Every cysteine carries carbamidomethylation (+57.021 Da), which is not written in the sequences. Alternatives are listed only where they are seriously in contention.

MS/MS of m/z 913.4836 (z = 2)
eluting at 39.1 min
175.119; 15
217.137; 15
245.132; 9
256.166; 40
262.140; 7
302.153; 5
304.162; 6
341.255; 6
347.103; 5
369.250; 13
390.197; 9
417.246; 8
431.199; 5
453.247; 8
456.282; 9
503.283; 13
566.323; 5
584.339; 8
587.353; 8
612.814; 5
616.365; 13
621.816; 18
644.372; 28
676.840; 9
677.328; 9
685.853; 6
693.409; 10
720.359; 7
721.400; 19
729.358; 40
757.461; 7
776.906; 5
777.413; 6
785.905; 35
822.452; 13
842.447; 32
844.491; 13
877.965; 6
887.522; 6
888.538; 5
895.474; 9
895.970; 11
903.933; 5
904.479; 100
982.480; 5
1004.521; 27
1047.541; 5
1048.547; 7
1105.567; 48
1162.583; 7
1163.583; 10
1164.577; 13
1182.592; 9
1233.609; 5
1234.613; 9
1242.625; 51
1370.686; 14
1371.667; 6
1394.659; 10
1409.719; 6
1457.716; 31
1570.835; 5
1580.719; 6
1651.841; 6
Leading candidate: AALLSQHTCSIGGLLER [high]
PTMs: only the fixed ones
Theoretical neutral mass: 1824.9516 Da
Error: +0.6 ppm
Backbone bonds with an ion: 15 of 16
Neutral mass: 1824.953 Da
Order not fixed by the main ion series: G13-L14
Labelled peaks: 904.479 precursor-18(2+); 1242.625 y11; 1105.567 y10; 729.358 y13(2+); 256.166 b3; 785.905 y14(2+); 842.447 y15(2+); 1457.716 y13; 644.372 y6; 1004.521 y9; 721.400 b7; 621.816 y11(2+); 175.119 y1; 1370.686 y12; 822.452 b8; 369.250 b4; 844.491 y8; 1164.577 b11-18; 693.409 a7; 676.840 y12-18(2+); 456.282 b5; 1182.592 b11; 677.328 y12-17(2+); 417.246 y3; 587.353 y5; 584.339 b6; 720.359 y13-18(2+); 757.461 y7; 304.162 y2; 877.965 y16(2+); 341.255 a4; 685.853 y12(2+); 1409.719 b14; 777.413 y14-18(2+) M+1; 1651.841 b16; 982.480 b9; 612.814 y11-18(2+); 776.906 y14-18(2+)

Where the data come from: The peptide ions were fragmented by HCD. The peptides are synthetic standards.